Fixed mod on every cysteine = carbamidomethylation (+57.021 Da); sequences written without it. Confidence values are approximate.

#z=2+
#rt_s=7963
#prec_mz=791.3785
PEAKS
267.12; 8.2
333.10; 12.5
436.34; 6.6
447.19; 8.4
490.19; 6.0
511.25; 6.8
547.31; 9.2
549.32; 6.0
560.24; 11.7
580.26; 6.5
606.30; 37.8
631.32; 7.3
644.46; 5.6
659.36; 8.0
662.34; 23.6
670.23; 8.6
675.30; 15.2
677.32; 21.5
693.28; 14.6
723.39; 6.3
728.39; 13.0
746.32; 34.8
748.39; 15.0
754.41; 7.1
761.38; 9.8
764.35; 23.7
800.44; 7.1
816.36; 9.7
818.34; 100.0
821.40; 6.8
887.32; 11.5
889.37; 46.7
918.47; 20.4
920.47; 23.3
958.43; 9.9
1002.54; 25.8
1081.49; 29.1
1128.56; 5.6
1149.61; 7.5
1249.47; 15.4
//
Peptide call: DSETFLAGVDDVGTR, probability 99%
Modified residues: none | Theoretical neutral mass: 1580.7318 Da | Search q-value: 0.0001 | Neutral mass: 1580.742 Da
Fragment ions: 333.10 [y3] | 547.31 [y5] | 662.34 [y6] | 761.38 [y7] | 818.34 [y8] | 889.37 [y9] | 1002.54 [y10] | 1149.61 [y11] | 580.26 [b5] | 693.28 [b6] | 764.35 [b7] | 821.40 [b8] | 920.47 [b9] | 1249.47 [b12] | 800.44 [y8-H2O] | 436.34 [y9-H2O++] | 675.30 [b6-H2O] | 746.32 [b7-H2O]

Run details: The sample analysed here came from Leishmania donovani. Conditions of this sample: strain: HU3; material: promastigote cells; time: mid-logarithmic growth phase; medium: RPMI with 10% fetal bovine serum and hemin. The peptides come from proteins digested with trypsin. Which instrument? LTQ Orbitrap Velos. MS2 resolution: low (0.5 m/z tolerance).